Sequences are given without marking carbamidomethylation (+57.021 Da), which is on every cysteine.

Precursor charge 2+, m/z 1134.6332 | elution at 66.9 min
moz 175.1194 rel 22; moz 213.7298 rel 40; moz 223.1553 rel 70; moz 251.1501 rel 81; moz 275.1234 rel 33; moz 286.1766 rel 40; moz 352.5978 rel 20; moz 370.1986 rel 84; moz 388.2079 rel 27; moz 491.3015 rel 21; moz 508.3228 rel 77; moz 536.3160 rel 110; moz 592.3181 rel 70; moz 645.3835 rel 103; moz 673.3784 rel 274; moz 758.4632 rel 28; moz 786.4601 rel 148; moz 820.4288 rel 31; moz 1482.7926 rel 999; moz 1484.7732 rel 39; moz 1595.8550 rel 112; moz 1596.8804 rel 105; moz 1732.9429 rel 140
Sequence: TALLHHIPYYTTLAGAVAVTR
Reliability: probable, 90%
Molecular formula: C105H166N28O28; Precursor mass error: +4.1 ppm; Matched intensity: 85%; Backbone bonds with an ion: 6 of 20; Residues whose order the peaks leave open: T1-L3, L4-H5, P8-A14, G15-T20
Fragment annotation:
m/z 1482.7926: y14
m/z 673.3784: b6
m/z 786.4601: b7
m/z 1732.9429: y16
m/z 1595.8550: b14
m/z 536.3160: b5
m/z 645.3835: a6
m/z 251.1501: internal-LH
m/z 508.3228: a5
m/z 223.1553: internal-LH-CO
m/z 286.1766: b3
m/z 275.1234: internal-HH
m/z 758.4632: a7
m/z 388.2079: internal-LHH
m/z 175.1194: y1

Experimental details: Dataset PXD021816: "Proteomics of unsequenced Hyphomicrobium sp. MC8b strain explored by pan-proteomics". Organism: Hyphomicrobium sp. MC8b. Sample details: strain: MC8b; material: cells; medium: mineral minimal medium; time: exponential phase; genome: PRJEB40967. Protease for the digest: trypsin. Instrument = Q Exactive HF.